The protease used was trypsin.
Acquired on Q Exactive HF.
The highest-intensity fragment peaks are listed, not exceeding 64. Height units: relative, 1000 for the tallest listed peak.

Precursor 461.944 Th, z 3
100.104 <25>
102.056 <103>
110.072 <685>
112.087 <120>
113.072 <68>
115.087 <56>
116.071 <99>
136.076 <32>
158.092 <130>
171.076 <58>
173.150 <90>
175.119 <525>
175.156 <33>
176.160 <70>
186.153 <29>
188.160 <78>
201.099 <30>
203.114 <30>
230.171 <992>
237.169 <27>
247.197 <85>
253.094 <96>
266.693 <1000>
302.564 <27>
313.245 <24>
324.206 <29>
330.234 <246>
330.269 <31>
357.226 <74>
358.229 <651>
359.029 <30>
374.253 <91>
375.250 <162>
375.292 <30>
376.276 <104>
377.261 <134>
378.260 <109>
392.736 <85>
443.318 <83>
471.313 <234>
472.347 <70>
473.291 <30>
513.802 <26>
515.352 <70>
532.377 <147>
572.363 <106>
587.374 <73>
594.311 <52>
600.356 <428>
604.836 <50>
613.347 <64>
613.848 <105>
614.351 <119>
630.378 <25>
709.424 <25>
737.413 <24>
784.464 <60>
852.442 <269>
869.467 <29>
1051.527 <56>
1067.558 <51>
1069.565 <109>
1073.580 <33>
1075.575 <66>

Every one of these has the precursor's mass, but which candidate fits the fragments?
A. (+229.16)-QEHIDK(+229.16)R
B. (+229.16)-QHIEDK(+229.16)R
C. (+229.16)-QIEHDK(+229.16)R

C = (+229.16)-QIEHDK(+229.16)R.

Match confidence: 0.99
Annotation:
175.12,y1
532.38,y2
266.69,y2++
324.21,y3++
784.46,y4
392.74,y4++
513.80,y6++
358.23,b1
471.31,b2
600.36,b3
737.41,b4
852.44,b5
158.09,y1-NH3
515.35,y2-NH3
630.38,y3-NH3
330.23,a1
443.32,a2
572.36,a3
709.42,a4
253.09,internal-HD
473.29,internal-DK(+229.16)
102.06,imm(E)
110.07,imm(H)
112.09,imm(R-NH3)
230.17,intact tag